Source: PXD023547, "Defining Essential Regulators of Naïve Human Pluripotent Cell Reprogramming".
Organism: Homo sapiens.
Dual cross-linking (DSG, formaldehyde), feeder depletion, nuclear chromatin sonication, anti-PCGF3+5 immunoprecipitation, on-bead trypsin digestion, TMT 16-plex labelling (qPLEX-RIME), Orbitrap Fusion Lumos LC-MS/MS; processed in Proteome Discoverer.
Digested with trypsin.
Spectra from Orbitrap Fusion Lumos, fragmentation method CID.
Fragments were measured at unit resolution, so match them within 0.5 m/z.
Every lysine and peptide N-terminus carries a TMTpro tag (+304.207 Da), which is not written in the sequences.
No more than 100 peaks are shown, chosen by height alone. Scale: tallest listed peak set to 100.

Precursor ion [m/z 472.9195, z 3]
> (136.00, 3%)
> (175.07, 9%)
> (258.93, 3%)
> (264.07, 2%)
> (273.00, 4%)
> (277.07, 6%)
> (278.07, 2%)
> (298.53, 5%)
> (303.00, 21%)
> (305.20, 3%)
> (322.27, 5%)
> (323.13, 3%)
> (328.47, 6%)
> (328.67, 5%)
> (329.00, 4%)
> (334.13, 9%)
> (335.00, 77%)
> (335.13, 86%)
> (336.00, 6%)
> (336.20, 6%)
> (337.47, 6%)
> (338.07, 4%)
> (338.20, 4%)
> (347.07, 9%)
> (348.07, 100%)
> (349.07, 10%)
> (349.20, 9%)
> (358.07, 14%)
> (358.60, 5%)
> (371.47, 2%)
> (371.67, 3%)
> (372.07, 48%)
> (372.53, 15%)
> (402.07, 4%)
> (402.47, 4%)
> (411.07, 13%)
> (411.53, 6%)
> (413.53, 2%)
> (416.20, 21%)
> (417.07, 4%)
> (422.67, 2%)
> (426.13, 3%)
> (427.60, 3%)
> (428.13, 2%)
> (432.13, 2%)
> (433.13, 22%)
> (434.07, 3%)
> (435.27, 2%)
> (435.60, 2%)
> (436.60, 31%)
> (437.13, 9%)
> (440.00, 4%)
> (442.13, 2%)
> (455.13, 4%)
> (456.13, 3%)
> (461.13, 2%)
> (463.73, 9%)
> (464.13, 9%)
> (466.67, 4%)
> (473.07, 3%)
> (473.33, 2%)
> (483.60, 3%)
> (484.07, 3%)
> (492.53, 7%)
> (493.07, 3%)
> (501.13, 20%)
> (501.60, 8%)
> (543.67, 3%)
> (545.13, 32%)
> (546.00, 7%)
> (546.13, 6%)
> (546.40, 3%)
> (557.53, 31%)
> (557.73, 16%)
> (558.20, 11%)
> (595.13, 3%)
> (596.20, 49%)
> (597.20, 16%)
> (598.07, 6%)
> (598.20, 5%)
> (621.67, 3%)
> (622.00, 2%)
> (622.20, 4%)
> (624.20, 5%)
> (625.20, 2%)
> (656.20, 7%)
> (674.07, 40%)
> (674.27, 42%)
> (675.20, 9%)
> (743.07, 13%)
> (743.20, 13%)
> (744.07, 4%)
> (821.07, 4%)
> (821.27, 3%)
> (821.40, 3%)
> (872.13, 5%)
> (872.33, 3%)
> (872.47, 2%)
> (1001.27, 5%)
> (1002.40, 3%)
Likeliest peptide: QYFEEIQR
Assignment confidence: firm, 99%
Calculated monoisotopic mass: 1415.7370 Da
Explained intensity: 33%
Cleavages seen: 7 of 7
From protein: Nuclear receptor coactivator 5 (NCOA5, Q9HCD5)
Precursor neutral mass: 1415.737 Da
Order not shown by the fragments: none
What each peak is: 175.07 = y(1) +R; 303.00 = y(2) +Q; 416.20 = y(3) +I; 545.13 = y(4) +E; 674.27 = y(5) +E; 821.40 = y(6) +F; 411.07 = y(6)++; 433.13 = b(1) +Q; 596.20 = b(2) +Y; 743.07 = b(3) +F; 872.33 = b(4) +E; 436.60 = b(4)++; 1001.27 = b(5) +E; 501.13 = b(5)++; 557.53 = b(6)++ +I; 136.00 = imm(Y); 417.07 = y(3) 13C; 434.07 = b(1) 13C; 546.00 = y(4) 13C; 597.20 = b(2) 13C; 675.20 = y(5) 13C; 1002.40 = b(5) 13C